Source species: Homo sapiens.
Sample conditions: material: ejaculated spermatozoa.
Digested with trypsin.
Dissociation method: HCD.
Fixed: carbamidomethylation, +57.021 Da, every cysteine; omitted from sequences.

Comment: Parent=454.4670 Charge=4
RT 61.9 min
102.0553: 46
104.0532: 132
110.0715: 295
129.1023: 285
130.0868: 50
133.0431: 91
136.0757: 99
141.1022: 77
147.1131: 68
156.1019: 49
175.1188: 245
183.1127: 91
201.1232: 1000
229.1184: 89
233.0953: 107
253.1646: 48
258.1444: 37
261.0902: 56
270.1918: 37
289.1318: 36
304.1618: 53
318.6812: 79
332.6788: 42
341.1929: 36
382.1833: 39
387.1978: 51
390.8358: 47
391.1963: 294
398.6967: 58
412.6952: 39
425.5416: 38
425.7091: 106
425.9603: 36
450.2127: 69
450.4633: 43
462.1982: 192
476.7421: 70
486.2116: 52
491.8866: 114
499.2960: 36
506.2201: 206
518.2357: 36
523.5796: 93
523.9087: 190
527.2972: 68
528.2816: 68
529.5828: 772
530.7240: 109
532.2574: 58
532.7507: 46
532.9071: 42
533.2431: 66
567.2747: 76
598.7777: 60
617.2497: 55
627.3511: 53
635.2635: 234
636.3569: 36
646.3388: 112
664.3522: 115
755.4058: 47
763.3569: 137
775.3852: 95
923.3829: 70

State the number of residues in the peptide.
Residue count: 14.

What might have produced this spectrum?
DLLREQHCKEDSER, 0.99

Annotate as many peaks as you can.
mz,ion
175.12,y1
304.16,y2
391.20,y3
506.22,y4
635.26,y5
763.36,y6
382.18,y6(2+)
923.38,y7
462.20,y7(2+)
530.72,y8(2+)
491.89,y11(3+)
529.58,y12(3+)
567.27,y13(3+)
425.71,y13(4+)
229.12,b2
627.35,b5
755.41,b6
617.25,y5-H2O
518.24,b8-NH3(2+)
201.12,a2
450.21,precursor-NH3(4+)
258.14,int KE
270.19,int LR
289.13,int CK
527.30,int LREQ
102.06,immonium E
110.07,immonium H
133.04,immonium C(cam)
425.96,y13(4+) 13C
450.46,precursor-NH3(4+) 13C